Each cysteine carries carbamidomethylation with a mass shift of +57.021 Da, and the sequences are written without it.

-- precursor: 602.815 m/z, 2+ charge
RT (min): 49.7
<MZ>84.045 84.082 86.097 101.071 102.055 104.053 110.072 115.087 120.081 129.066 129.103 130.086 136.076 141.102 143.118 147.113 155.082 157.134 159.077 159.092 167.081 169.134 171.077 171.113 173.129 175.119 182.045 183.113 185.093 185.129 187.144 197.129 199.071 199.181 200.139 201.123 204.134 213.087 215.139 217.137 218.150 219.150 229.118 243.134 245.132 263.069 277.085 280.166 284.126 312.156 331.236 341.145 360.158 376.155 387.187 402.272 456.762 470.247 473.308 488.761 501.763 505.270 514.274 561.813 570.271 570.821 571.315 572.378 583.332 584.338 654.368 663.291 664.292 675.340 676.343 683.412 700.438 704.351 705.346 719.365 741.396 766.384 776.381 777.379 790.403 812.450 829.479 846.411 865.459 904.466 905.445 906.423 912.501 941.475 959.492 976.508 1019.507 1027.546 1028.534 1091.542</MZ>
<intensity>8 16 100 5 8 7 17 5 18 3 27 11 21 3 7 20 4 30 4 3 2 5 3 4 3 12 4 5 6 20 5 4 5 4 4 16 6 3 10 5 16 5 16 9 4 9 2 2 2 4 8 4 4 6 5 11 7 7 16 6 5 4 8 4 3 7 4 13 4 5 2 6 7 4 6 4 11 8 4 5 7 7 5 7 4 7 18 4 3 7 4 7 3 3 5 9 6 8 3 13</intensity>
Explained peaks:
86.097  immonium L/I
129.103  y1-H2O
147.113  y1
829.479  y8
218.150  y2
84.082  immonium K-NH3
201.123  a2
473.308  y5
229.118  b2
1091.542  y10
572.378  y6
700.438  y7
130.086  y1-NH3
402.272  y4
976.508  y9
84.045  immonium E-H2O
102.055  immonium E
331.236  y3
1027.546  y10-CH4SO
812.450  y8-NH3
456.762  y9-CH4SO²⁺
570.821  prec-CH4SO²⁺
104.053  immonium M
376.155  b3
488.761  y9²⁺
101.071  immonium Q
959.492  y9-NH3
683.412  y7-NH3
200.139  y2-H2O
312.156  b3-CH4SO
Match: IDM(+15.99)EQVAALAK
Reliability: firm
Share of listed intensity explained: 49% | Order not shown by the fragments: none

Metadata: Sample: Methylocystis hydrogenophila. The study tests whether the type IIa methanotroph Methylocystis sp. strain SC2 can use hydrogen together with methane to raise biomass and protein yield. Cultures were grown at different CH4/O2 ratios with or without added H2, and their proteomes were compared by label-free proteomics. Experimental condition: strain: SC2; material: cells. Digestion protease: trypsin. Acquisition instrument: Q Exactive.